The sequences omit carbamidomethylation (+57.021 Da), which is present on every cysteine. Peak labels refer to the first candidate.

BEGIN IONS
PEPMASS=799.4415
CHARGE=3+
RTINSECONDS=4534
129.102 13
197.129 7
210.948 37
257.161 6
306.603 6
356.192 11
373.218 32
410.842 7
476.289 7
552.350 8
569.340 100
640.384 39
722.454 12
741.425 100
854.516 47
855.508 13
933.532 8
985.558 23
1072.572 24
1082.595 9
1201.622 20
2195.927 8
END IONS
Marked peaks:
373.218 → y3
569.340 → y5
640.384 → y6
741.425 → y7
854.516 → y8
985.558 → y9
1072.572 → y10
1201.622 → y11
257.161 → b3
552.350 → b6
722.454 → b8
476.289 → b10^2+
1082.595 → b11
356.192 → y3-NH3
197.129 → internal PV
Peptide matches:
1. AGKPVVVATQMLESMITAPVPTR, 0.99
Formula: C105H182N28O31S2
Intensity explained: 83%
Bond coverage: 13 of 22
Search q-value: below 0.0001
Protein match: Pyruvate kinase (pyk, Q57BD3)
Protein positions: 267-289
Neutral mass: 2395.303 Da

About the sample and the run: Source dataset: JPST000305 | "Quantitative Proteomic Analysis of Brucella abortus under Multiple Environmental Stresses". The analysed material came from Brucella abortus. Sample conditions: strain: 104-M; material: cells. The peptides come from proteins digested with trypsin. The measurements were made on Q Exactive.